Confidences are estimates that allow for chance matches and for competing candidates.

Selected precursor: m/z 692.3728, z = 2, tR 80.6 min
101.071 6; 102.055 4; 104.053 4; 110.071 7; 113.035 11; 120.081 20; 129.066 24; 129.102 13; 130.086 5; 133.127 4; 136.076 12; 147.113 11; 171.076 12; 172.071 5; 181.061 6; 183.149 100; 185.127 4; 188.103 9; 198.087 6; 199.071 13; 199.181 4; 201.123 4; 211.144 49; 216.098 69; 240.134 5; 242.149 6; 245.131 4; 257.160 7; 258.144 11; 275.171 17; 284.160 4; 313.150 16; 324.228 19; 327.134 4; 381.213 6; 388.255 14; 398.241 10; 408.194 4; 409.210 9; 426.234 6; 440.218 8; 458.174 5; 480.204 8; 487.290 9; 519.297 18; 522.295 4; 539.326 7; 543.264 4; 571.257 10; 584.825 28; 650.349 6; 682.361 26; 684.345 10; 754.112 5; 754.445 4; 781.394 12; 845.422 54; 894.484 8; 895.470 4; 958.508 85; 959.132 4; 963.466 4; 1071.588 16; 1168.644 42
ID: TNPILYYMLQK
Assignment confidence: 99%
Runners-up: -
PTMs: none; Monoisotopic mass: 1382.7268 Da; Precursor mass error: +3.1 ppm; Bond coverage: 9 of 10; Source protein: Nuclear receptor-interacting protein 1 (NRIP1, P48552); Protein's organism: Homo sapiens; Order not fixed by the main ion series: T1-N2
Peak annotations: imm Q at 101.071, imm M at 104.053, y1-H2O at 129.102, y1-NH3 at 130.086, imm Y at 136.076, y1 at 147.113, internal PI-CO at 183.149, a2 at 188.103, b2-H2O at 198.087, b2-NH3 at 199.071, internal PI at 211.144, b2 at 216.098, internal LQ at 242.149, internal ML at 245.131, y2-H2O at 257.160, y2-NH3 at 258.144, y2 at 275.171, b3 at 313.150, internal PIL at 324.228, internal YY at 327.134, y3 at 388.255, a4 at 398.241, internal YML at 408.194, b4-NH3 at 409.210, b4 at 426.234, internal LYY at 440.218, internal YYM at 458.174, internal PILY at 487.290, y4 at 519.297, b5-NH3 at 522.295, internal LYYM at 571.257, y9++ at 584.825, y5 at 682.361, internal PILYYM at 781.394, y6 at 845.422, y7 at 958.508, y8 at 1071.588, y9 at 1168.644

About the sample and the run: In terms of species, the sample is from Homo sapiens. The sample: extract: whole proteome; method: triplex SILAC (light/medium/heavy), basic reversed-phase fractionation, Q Exactive; silac mix: light DMSO, medium lenalidomide 1 uM, heavy lenalidomide 10 uM; fraction: 05. Cleaved with trypsin. Fragmentation method: HCD.